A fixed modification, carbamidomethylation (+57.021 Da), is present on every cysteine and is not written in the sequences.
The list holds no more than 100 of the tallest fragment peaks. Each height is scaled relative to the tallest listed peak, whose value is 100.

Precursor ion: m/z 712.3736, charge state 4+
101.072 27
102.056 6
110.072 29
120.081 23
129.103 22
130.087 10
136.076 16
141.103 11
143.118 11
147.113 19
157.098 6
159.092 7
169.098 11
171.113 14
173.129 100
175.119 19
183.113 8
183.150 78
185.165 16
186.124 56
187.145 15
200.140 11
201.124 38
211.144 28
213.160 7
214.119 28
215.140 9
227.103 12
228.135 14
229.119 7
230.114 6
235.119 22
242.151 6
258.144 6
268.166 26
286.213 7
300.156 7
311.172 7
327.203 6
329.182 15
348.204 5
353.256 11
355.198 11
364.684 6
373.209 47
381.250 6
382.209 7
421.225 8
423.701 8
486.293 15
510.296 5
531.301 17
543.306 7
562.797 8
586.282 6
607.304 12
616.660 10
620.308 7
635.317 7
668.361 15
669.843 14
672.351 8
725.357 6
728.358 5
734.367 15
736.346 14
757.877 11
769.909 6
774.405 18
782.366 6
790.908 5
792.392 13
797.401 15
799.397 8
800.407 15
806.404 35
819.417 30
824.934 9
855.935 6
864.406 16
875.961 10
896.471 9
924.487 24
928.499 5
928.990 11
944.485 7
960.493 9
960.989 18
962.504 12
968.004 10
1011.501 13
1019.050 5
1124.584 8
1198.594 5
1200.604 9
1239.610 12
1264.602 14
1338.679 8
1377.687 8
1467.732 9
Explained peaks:
- 175.119: y1 +R
- 531.301: y4 +GGK[+114.0429]
- 668.361: y5 +H
- 797.401: y6 +E
- 896.471: y7 +V
- 1011.501: y8 +D
- 1124.584: y9 +I
- 562.797: y9++
- 1239.610: y10 +D
- 620.308: y10++
- 1338.679: y11 +V
- 669.843: y11++
- 1467.732: y12 +E
- 734.367: y12++
- 790.908: y13++ +I
- 819.417: y14++ +G
- 875.961: y15++ +L
- 924.487: y16++ +P
- 616.660: y16+++
- 968.004: y17++ +S
- 214.119: b2 +NV
- 586.282: b6
- 728.358: b8 +AA
- 799.397: b9 +A
- 725.357: y12-H2O++
- 782.366: b9-NH3
- 186.124: a2
- 242.151: VAA internal
- 258.144: SVA internal
- 268.166: PLG internal
- 300.156: GIE internal
- 327.203: AAAL internal
- 329.182: SVAA internal
- 355.198: SPLG internal
- 381.250: PLGI internal
- 510.296: PLGIE internal
- 102.056: Imm-E
- 110.072: Imm-H
First choice: NVGESVAAALSPLGIEVDIDVEHGGK[+114.0429]R (prob. 99%)
PTMs: a diglycine remnant of ubiquitin on K26
Formula: C121H200N36O43
Matched intensity: 34%
Bond coverage: 19 of 26
Protein's organism: Homo sapiens
Precursor neutral mass: 2845.465 Da

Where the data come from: Taxonomy: Homo sapiens. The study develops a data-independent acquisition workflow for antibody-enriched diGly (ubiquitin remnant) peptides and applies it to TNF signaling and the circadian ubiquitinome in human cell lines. Lysis in SDC buffer, reduction/alkylation, trypsin/LysC digestion; basic reversed-phase fractionation into 96 fractions concatenated into pools; K-ε-GG antibody diGly enrichment; nanoLC (50 cm C18) on Q Exactive HF-X, DDA Top12 HCD for library. Sample details: strain: U2OS; material: cells; treatment: MG132 (proteasome inhibitor); dose: 10 µM; time: 4 h; medium: DMEM with 10% fetal bovine serum; extract: diGly (K-ε-GG) antibody enrichment; fraction: pool P2. The peptides result from digestion with trypsin. Fragmentation method: HCD.